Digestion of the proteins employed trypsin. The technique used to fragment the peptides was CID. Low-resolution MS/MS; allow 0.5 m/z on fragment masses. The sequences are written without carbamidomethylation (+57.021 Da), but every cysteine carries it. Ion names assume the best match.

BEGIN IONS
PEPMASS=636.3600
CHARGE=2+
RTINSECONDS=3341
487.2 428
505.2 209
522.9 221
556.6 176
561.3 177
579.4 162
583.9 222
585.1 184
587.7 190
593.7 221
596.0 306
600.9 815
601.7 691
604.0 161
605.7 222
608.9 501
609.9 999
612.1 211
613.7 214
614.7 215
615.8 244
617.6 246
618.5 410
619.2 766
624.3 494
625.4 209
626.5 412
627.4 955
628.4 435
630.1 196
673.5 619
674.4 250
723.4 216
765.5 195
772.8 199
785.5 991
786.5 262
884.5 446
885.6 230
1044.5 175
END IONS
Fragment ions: 785.5 = y7, 884.5 = y8, 1044.5 = y9, 522.9 = y9^2+, 487.2 = b5 or y4, 627.4 = p-18^2+, 786.5 = y7 isotope, 885.6 = y8 isotope
Peptide call: VGACVNALNLIK
Estimated probability: 90%
PTMs: only the fixed ones | Chemical formula: C55H98N16O16S | Precursor error: -1.0 ppm | Intensity explained: 26% | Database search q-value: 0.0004 | Neutral mass: 1270.705 Da | Stretches of unproven order: V1-A3, N6-K12